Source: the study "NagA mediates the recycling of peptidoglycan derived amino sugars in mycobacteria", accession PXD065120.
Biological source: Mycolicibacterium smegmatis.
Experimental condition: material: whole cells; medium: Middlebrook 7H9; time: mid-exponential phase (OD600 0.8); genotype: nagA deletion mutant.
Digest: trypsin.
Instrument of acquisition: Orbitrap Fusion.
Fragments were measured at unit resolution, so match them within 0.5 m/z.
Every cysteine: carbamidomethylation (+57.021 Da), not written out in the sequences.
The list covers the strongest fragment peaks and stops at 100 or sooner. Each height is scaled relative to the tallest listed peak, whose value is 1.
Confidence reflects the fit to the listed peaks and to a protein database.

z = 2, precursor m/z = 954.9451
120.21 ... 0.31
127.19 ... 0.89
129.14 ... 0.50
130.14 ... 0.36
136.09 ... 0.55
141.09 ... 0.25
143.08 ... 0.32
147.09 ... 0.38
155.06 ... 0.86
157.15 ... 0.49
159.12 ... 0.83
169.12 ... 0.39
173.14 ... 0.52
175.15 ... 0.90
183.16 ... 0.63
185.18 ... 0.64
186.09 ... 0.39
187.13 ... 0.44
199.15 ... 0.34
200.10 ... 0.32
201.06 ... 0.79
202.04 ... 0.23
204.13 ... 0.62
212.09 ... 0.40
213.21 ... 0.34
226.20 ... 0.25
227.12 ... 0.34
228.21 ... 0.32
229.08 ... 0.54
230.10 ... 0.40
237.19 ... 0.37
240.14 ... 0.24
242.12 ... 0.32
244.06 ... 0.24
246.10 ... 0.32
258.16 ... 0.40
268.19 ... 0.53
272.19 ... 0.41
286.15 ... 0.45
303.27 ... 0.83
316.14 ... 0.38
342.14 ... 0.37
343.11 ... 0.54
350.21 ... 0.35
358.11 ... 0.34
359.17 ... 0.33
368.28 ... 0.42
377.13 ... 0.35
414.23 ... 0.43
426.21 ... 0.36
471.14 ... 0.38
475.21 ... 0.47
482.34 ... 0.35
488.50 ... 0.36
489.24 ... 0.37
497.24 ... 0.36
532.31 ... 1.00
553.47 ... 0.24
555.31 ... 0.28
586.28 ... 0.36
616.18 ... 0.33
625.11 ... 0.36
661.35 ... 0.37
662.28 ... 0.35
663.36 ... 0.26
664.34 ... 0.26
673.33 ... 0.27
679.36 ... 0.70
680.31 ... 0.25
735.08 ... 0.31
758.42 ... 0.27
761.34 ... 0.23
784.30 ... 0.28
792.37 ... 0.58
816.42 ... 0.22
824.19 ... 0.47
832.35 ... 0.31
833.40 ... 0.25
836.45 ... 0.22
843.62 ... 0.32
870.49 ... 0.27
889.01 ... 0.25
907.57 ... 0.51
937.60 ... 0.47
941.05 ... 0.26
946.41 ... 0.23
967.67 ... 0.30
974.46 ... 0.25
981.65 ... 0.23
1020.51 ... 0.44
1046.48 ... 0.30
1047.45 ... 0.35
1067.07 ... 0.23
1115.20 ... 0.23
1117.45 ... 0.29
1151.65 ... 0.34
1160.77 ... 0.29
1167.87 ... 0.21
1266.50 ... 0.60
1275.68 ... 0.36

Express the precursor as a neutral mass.
(m/z − 1.00728) × 2 = 1907.876 Da.

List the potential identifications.
1) GPMGTAQDMLDLFGGDVGK, probability 0.99

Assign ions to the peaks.
imm(F) (120.21), y1-H2O (129.14), y1 (147.09), b2 (155.06), y2 (204.13), a3 (258.16), b3 (286.15), y3 (303.27), b4 (343.11), b5-H2O (426.21), y5 (475.21), b6-H2O (497.24), y6 (532.31), y7 (679.36), y7 13C (680.31), b8 (758.42), y8 (792.37), y9 (907.57), a10 (974.46), y10 (1020.51), b11 (1117.45), y11 (1151.65), y12 (1266.50)

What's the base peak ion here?
m/z 532.31 represents y6, namely the last 6 residues (GGDVGK), charge 1+.

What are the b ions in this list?
b2, b3, b4, b8 and b11.

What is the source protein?
Adenylosuccinate lyase (purB, A0R4I6), residues 190 to 208.

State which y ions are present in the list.
y1, y2, y3, y5, y6, y7, y8, y9, y10, y11 and y12.